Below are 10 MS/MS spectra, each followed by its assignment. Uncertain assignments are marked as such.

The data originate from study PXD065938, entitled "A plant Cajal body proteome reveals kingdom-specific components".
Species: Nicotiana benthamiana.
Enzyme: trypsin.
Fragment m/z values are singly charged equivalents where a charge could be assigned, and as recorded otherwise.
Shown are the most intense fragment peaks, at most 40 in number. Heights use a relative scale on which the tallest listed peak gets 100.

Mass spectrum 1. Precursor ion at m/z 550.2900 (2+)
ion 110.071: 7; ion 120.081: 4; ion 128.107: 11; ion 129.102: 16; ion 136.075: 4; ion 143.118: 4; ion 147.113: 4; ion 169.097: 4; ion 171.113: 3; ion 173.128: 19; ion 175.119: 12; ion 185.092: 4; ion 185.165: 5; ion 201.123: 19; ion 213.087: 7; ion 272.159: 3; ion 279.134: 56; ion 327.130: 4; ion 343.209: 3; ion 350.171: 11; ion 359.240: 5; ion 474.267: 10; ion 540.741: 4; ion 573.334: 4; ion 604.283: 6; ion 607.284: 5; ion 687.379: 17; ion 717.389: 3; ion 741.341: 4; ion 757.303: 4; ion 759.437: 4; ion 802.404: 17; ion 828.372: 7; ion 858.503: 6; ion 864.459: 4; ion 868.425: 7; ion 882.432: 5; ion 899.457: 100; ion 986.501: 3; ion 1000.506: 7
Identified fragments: {"175.12": "y1+", "359.24": "y3+", "474.27": "y4+", "573.33": "y5+", "687.38": "y6+", "802.40": "y7+", "899.46": "y8+", "1000.51": "y9+", "201.12": "b2+", "741.34": "b7+", "882.43": "y8-NH3+", "173.13": "a2+", "185.09": "int. PN[Deamidated]-CO", "213.09": "int. PN[Deamidated]", "327.13": "int. PN[Deamidated]N"}
Best match: VTPN[Deamidated]NVDIAR - confident
Bond coverage: 8 of 9

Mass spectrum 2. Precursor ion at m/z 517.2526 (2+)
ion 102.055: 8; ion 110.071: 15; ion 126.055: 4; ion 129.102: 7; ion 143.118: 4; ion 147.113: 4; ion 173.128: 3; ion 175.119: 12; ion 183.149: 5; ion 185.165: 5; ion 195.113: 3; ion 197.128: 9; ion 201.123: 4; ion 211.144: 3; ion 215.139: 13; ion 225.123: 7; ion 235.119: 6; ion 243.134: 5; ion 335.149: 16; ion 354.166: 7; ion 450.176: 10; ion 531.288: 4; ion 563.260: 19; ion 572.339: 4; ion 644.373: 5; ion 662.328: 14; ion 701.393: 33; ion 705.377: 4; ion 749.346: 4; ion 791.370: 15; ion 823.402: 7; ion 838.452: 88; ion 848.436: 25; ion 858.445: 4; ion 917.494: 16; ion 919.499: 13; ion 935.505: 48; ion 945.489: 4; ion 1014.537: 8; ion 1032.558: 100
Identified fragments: {"531.29": "y4+", "662.33": "y5+", "791.37": "y6+", "243.13": "b2+", "225.12": "b2-H2O+", "354.17": "b3-H2O+", "102.06": "a1+", "215.14": "a2+"}
Best match: EIEMQRLD - leaning

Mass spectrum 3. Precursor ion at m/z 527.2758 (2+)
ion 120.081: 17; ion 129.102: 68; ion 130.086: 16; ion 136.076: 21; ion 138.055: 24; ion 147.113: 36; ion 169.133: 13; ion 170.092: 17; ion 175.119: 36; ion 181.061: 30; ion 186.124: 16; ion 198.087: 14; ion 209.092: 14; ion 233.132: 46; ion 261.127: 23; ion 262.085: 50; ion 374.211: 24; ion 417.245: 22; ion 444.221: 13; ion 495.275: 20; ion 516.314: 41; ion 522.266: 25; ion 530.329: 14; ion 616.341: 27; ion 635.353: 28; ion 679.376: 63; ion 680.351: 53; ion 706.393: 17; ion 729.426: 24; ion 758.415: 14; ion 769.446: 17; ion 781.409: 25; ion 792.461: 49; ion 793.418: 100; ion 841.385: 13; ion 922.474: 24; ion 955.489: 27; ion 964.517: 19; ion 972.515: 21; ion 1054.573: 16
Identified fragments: {"147.11": "y1+", "516.31": "y5+", "679.38": "y6+", "792.46": "y7+", "262.09": "b2+", "129.10": "y1-H2O+", "130.09": "y1-NH3+", "922.47": "y8-NH3+", "198.09": "b2-CH4SO+", "495.28": "p-CH4SO++", "136.08": "immonium Y"}
Best match: NM[Oxidation]LYGQALK - confident
Bond coverage: 4 of 8

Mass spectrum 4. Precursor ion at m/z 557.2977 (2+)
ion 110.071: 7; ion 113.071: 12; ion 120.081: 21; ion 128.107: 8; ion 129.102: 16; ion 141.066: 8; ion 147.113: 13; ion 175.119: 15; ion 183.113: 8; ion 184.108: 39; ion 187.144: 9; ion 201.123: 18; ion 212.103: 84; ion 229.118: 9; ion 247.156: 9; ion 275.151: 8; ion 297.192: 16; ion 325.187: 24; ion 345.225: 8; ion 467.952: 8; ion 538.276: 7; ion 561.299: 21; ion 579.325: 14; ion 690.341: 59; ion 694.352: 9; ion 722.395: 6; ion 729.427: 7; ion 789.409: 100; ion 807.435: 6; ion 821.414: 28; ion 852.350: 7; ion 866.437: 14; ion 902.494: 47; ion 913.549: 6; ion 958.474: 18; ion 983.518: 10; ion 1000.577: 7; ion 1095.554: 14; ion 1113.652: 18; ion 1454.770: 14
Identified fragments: {"175.12": "y1+", "345.23": "y3+", "561.30": "y5+", "690.34": "y6+", "789.41": "y7+", "902.49": "y8+", "141.07": "b1+", "212.10": "b2+", "325.19": "b3+", "113.07": "a1+", "184.11": "a2+", "297.19": "a3+", "201.12": "int. VE-CO", "229.12": "int. VE"}
Best match: [Delta:H(2)C(2)]-NALVESEGLR - fairly confident
Bond coverage: 7 of 9

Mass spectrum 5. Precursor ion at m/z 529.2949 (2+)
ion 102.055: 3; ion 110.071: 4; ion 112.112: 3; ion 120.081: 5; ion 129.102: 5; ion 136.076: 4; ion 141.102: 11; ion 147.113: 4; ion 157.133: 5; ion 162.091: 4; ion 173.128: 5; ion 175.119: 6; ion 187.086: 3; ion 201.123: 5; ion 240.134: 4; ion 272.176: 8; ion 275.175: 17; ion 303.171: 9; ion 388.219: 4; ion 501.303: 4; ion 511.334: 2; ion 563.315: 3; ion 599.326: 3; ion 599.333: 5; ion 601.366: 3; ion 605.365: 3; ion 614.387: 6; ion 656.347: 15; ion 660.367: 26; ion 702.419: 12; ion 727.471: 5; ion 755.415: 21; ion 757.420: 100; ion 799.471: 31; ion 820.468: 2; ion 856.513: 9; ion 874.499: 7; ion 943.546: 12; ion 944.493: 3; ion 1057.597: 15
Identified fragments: {"175.12": "y1+", "599.33": "y5+", "656.35": "y6+", "755.42": "y7+", "303.17": "b2+", "112.11": "a1+", "275.18": "a2+", "110.07": "immonium H", "136.08": "immonium Y"}
Best match: [Delta:H(2)C(2)]-LYVGHLSSR - leaning

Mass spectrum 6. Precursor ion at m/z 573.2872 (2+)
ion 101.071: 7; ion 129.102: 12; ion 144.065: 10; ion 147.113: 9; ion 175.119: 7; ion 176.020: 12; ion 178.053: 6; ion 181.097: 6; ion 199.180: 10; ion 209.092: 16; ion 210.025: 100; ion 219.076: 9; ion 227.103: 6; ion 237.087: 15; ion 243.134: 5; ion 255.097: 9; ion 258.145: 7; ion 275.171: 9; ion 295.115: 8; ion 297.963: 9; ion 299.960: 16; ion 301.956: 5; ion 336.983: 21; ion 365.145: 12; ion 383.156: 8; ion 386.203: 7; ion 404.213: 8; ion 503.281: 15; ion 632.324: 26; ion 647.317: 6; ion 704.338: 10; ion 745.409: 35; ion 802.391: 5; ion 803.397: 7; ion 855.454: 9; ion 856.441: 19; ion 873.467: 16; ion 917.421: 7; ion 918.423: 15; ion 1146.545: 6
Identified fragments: {"147.11": "y1+", "275.17": "y2+", "404.21": "y3+", "503.28": "y4+", "632.32": "y5+", "745.41": "y6+", "873.47": "y7+", "129.10": "y1-H2O+", "258.15": "y2-NH3+", "386.20": "y3-H2O+", "855.45": "y7-H2O+", "856.44": "y7-NH3+", "255.10": "b2-H2O+", "383.16": "b3-H2O+", "144.07": "a1+", "101.07": "immonium Q"}
Best match: [Acetyl]-ETQLEVEQK - fairly confident
Bond coverage: 7 of 8

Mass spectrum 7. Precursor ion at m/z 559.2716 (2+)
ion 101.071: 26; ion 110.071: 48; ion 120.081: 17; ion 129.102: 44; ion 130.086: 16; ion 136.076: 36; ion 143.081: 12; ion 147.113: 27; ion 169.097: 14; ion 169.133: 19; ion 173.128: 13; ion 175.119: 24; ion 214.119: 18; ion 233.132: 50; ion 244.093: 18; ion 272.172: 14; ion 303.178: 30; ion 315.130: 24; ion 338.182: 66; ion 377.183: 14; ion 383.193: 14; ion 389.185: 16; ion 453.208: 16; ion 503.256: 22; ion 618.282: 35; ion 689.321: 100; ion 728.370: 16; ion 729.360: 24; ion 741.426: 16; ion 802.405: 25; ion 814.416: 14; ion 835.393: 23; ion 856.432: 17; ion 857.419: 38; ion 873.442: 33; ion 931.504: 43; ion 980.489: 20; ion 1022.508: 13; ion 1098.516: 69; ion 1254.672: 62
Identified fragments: {"175.12": "y1+", "338.18": "y2+", "453.21": "y3+", "729.36": "y5+", "857.42": "y6+", "389.19": "b3+", "233.13": "a2+", "101.07": "immonium Q", "136.08": "immonium Y"}
Best match: M[Oxidation]LQYIN[Deamidated]YR - confident
Bond coverage: 5 of 7

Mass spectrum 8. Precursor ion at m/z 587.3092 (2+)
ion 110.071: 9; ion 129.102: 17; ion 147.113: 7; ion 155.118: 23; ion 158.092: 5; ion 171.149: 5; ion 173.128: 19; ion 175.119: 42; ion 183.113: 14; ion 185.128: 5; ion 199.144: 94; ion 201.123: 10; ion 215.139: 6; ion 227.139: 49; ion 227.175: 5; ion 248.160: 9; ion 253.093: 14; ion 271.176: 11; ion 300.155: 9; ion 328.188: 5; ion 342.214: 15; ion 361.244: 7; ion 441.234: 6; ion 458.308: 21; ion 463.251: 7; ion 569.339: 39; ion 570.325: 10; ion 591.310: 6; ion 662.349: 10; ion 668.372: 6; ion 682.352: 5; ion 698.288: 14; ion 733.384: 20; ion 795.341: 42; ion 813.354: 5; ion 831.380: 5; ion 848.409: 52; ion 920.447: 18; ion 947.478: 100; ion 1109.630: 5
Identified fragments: {"147.11": "y1+", "463.25": "y4+", "591.31": "y5+", "662.35": "y6+", "733.38": "y7+", "848.41": "y8+", "947.48": "y9+", "227.14": "b2+", "441.23": "b4+", "129.10": "y1-H2O+", "831.38": "y8-NH3+", "199.14": "a2+"}
Best match: [Delta:H(2)C(2)]-TVVDAAQQTSK - leaning

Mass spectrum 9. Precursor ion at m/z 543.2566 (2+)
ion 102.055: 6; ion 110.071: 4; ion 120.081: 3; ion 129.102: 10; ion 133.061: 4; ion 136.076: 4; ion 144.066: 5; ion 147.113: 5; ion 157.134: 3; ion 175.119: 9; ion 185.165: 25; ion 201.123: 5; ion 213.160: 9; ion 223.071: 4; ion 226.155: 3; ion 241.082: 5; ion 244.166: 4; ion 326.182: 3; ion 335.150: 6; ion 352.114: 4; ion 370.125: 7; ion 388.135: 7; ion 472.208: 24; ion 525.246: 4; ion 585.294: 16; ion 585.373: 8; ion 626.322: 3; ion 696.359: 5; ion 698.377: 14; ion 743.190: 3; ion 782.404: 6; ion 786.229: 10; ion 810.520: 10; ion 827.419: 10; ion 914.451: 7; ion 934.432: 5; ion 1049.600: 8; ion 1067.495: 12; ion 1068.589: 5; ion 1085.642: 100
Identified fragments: {"175.12": "y1+", "335.15": "y2+", "472.21": "y3+", "585.29": "y4+", "698.38": "y5+", "827.42": "y6+", "914.45": "y7+", "388.14": "b3+", "241.08": "b2-H2O+", "370.13": "b3-H2O+", "144.07": "a1+", "102.06": "immonium E", "110.07": "immonium H"}
Best match: [Acetyl]-ESELIHC[Carbamidomethyl]R - fairly confident
Bond coverage: 7 of 7

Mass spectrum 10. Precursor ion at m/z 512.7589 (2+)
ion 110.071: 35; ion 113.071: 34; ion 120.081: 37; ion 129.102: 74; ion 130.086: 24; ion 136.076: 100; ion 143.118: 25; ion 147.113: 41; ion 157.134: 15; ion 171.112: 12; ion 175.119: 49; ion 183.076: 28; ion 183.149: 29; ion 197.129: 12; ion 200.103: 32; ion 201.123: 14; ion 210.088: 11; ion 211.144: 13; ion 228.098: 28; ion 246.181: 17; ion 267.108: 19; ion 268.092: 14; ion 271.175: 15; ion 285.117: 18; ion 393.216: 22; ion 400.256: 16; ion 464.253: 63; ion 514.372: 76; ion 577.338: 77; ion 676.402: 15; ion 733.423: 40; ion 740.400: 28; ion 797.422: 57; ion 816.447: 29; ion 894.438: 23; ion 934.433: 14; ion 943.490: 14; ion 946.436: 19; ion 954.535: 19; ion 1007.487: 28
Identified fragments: {"147.11": "y1+", "246.18": "y2+", "393.22": "y3+", "464.25": "y4+", "577.34": "y5+", "740.40": "y6+", "797.42": "y7+", "228.10": "b2+", "285.12": "b3+", "129.10": "y1-H2O+", "130.09": "y1-NH3+", "400.26": "y4-CH4SO+", "676.40": "y6-CH4SO+", "733.42": "y7-CH4SO+", "210.09": "b2-H2O+", "267.11": "b3-H2O+", "268.09": "b3-NH3+", "113.07": "a1+", "200.10": "a2+", "136.08": "immonium Y"}
Best match: [Delta:H(2)C(2)]-NSGYLAM[Oxidation]VK - fairly confident
Bond coverage: 7 of 8